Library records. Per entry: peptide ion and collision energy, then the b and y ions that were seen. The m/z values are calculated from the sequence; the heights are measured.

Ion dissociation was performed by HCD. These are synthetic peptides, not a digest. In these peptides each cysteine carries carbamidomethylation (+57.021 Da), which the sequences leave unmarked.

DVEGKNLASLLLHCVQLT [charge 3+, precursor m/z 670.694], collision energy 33
120.066	88	y1
215.103	43	b2
233.150	89	y2
344.145	14	b3
401.167	6	b4
514.275	9	b10++
529.262	8	b5
570.817	8	b11++
643.305	17	b6
695.888	26	b13++
756.389	27	b7
757.366	10	y6
775.903	71	b14++
825.438	75	b15++
827.426	15	b8
833.969	54	y15++
889.467	100	b16++
914.458	10	b9
946.009	10	b17++
1027.542	12	b10
1140.626	8	b11
1253.710	10	b12

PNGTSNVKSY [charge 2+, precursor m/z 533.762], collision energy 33
182.081	61	y1
212.103	87	b2
269.113	100	y2
370.172	21	b4
397.208	83	y3
399.703	4	y7++
399.709	4	b8++
443.225	32	b9++
457.204	5	b5
496.277	19	y4
571.247	43	b6
610.320	15	y5
670.315	70	b7
697.352	34	y6
798.399	35	y7
798.410	35	b8
855.421	58	y8
885.442	4	b9
969.464	85	y9

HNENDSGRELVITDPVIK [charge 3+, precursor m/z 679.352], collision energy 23
147.113	7	y1
252.109	9	b2
260.197	10	y2
381.152	2	b3
455.692	1	b8++
456.318	63	y4
520.213	2	b9++
576.755	4	b10++
610.222	11	b5
626.289	9	b11++
672.393	2	y6
682.831	8	b12++
713.917	18	y13++
733.355	2	b13++
771.430	1	y14++
785.477	3	y7
790.869	100	b14++
828.452	3	y15++
839.395	3	b15++
884.545	2	y8
888.929	17	b16++
892.973	9	y16++
945.471	7	b17++
949.995	19	y17++

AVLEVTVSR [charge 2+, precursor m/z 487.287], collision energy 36
171.113	54	b2
175.119	19	y1
262.151	11	y2
284.197	11	b3
361.219	12	y3
413.239	4	b4
462.267	55	y4
561.336	99	y5
690.378	88	y6
803.462	100	y7
902.531	1	y8

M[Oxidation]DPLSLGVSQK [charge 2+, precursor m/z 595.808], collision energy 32
147.113	9	y1
263.070	63	b2
275.171	5	y2
360.122	15	b3
362.203	36	y3
416.250	1	y8++
461.272	8	y4
464.777	43	y9++
473.206	6	b4
518.293	41	y5
560.238	3	b5
631.377	26	y6
673.323	2	b6
718.409	80	y7
730.344	2	b7
829.412	1	b8
831.493	24	y8
916.444	1	b9
928.546	100	y9
1043.573	8	y10

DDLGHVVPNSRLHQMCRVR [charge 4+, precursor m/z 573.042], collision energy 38
175.119	100	y1
231.061	26	b2
425.213	6	y6++
518.602	84	y12+++
538.226	13	b5
550.284	14	y8++
551.624	67	y13+++
584.647	53	y14+++
630.333	27	y15+++
649.341	22	y16+++
721.360	13	y5
777.399	81	y12++
826.933	26	y13++
876.467	12	y14++